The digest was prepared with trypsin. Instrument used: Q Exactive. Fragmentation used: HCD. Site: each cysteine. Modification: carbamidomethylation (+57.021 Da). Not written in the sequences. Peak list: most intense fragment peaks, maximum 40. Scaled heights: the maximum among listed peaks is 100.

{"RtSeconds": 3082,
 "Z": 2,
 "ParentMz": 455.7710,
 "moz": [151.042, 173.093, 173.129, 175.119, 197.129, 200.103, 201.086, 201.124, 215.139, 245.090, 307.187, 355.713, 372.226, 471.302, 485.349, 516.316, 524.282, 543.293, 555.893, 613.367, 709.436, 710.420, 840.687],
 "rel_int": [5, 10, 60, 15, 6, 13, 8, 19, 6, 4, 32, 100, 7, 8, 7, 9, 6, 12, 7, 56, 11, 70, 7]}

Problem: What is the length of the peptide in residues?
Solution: Residues: 8.

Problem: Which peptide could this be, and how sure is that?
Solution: TVPPEVIR
Chance of being right: 0.99

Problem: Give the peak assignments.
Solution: 173.129 [a(2)], 175.119 [y(1)], 197.129 [VP internal], 201.124 [b(2)], 307.187 [y(5)++], 355.713 [y(6)++], 516.316 [y(4)], 613.367 [y(5)], 710.420 [y(6)]

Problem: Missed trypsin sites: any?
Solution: Missed cleavages: none.

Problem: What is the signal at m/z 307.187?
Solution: m/z 307.187 is due to y(5)++, that is, the last 5 residues (PEVIR), charge 2+.